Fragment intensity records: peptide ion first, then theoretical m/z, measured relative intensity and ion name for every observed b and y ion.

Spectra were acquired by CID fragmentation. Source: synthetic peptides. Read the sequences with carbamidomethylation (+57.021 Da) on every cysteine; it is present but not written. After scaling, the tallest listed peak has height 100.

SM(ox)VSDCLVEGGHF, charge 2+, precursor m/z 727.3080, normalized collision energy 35
235.0747 17 b2
303.1452 5 y2
323.1532 1 y6^2
334.1431 20 b3
360.1666 3 y3
417.1881 44 y4
421.1751 8 b4
459.7105 1 y8^2
517.2240 1 y9^2
536.2021 14 b5
546.2307 75 y5
610.2742 11 y11^2
645.2991 63 y6
683.7919 5 y12^2
696.2327 8 b6
758.3832 16 y7
809.3168 20 b7
908.3852 57 b8
918.4138 35 y8
1033.4408 39 y9
1037.4279 39 b9
1094.4492 4 b10
1120.4728 100 y10
1151.4707 4 b11
1219.5413 77 y11
1288.5297 1 b12

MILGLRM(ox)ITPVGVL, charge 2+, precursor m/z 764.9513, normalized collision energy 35
231.1703 1 y2
245.1318 1 b2
288.1918 1 y3
358.2159 1 b3
387.2602 1 y4
415.2374 1 b4
416.2326 1 b7^2
484.3130 31 y5
501.2943 1 y9^2
523.2985 2 b9^2
528.3214 1 b5
557.8363 2 y10^2
571.8248 2 b10^2
585.3607 13 y6
586.3470 4 y11^2
621.3591 9 b11^2
642.8890 33 y12^2
649.8698 25 b12^2
684.4225 2 b6
698.4447 1 y7
699.4040 100 b13^2
699.4311 100 y13^2
831.4579 1 b7
845.4801 1 y8
944.5420 17 b8
1001.5812 4 y9
1045.5897 55 b9
1114.6653 1 y10
1142.6425 1 b10
1171.6868 2 y11
1241.7108 7 b11
1284.7708 1 y12
1298.7323 2 b12
1397.8008 1 b13
1397.8549 1 y13

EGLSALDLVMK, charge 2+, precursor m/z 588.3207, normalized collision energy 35
187.0713 3 b2
278.1533 23 y2
300.1554 6 b3
303.1700 1 y5^2
377.2217 15 y3
387.1874 4 b4
395.2306 2 y7^2
438.7466 4 y8^2
458.2245 7 b5
490.3058 14 y4
495.2886 8 y9^2
571.3086 13 b6
605.3327 66 y5
686.3356 2 b7
718.4167 100 y6
789.4539 43 y7
799.4196 2 b8
876.4859 49 y8
898.4880 6 b9
989.5700 3 y9
1029.5286 4 b10
1046.5914 1 y10

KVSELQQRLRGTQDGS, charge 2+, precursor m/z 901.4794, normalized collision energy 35
278.0983 1 y3
315.2027 1 b3
406.1569 1 y4
417.2092 1 y8^2
444.2453 1 b4
485.2774 1 b8^2
495.2598 1 y9^2
507.2045 1 y5
557.3293 1 b5
559.2891 1 y10^2
564.2260 1 y6
619.8701 2 b10^2
623.3184 1 y11^2
648.3807 1 b11^2
679.8604 5 y12^2
685.3879 1 b6
698.9046 1 b12^2
720.3271 1 y7
744.3817 1 y13^2
762.9339 1 b13^2
787.8977 1 y14^2
813.4465 1 b7
820.4474 100 b14^2
833.4112 2 y8
837.4319 1 y15^2
848.9581 6 b15^2
969.5476 1 b8
989.5123 1 y9
1082.6317 1 b9
1117.5708 1 y10
1238.7328 1 b10
1245.6294 1 y11
1295.7543 1 b11
1358.7135 1 y12
1396.8019 1 b12
1487.7561 1 y13
1524.8605 1 b13
1574.7881 1 y14
1639.8875 1 b14

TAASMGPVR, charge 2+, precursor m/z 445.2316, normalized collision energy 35
173.0921 35 b2
175.1190 18 y1
244.1292 18 b3
274.1874 2 y2
280.1547 2 y5^2
323.6707 9 y6^2
331.1612 18 b4
359.1892 18 y7^2
371.2401 23 y3
394.7078 6 y8^2
428.2616 100 y4
462.2017 18 b5
519.2231 7 b6
559.3021 33 y5
616.2759 2 b7
646.3341 42 y6
715.3444 7 b8
717.3712 87 y7
788.4083 1 y8

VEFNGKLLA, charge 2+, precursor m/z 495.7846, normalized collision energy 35
203.1390 5 y2
229.1183 45 b2
251.1734 1 y5^2
308.1949 1 y6^2
316.2231 2 y3
338.1767 1 b6^2
376.1867 9 b3
381.7291 10 y7^2
394.7187 3 b7^2
444.3181 2 y4
446.2504 2 y8^2
451.2607 62 b8^2
490.2296 1 b4
501.3395 4 y5
547.2511 1 b5
615.3824 16 y6
675.3461 5 b6
762.4509 100 y7
788.4301 23 b7
891.4935 3 y8
901.5142 13 b8

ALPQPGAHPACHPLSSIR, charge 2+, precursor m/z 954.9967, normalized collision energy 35
282.1812 1 b3
288.2030 1 y2
375.2350 1 y3
410.2398 1 b4
435.2350 1 b9^2
462.2671 1 y4
507.2926 1 b5
564.3140 1 b6
569.2953 1 y10^2
575.3511 1 y5
619.2984 1 b12^2
635.3511 2 b7
637.8248 2 y11^2
672.4039 10 y6
673.3433 3 y12^2
701.8541 1 y13^2
724.3668 1 b14^2
750.3804 72 y14^2
767.8828 1 b15^2
772.4100 16 b8
809.4628 6 y7
811.3988 1 b16^2
814.4097 1 y15^2
862.9361 100 y16^2
867.9409 1 b17^2
869.4628 1 b9
919.4781 6 y17^2
940.4999 3 b10
969.4935 3 y8
1040.5305 2 y9
1100.5305 2 b11
1137.5834 43 y10
1237.5895 5 b12
1274.6422 12 y11
1334.6422 1 b13
1345.6793 1 y12
1402.7008 2 y13
1447.7263 1 b14
1499.7535 13 y14
1534.7583 1 b15
1621.7904 1 b16
1627.8121 1 y15
1734.8744 1 b17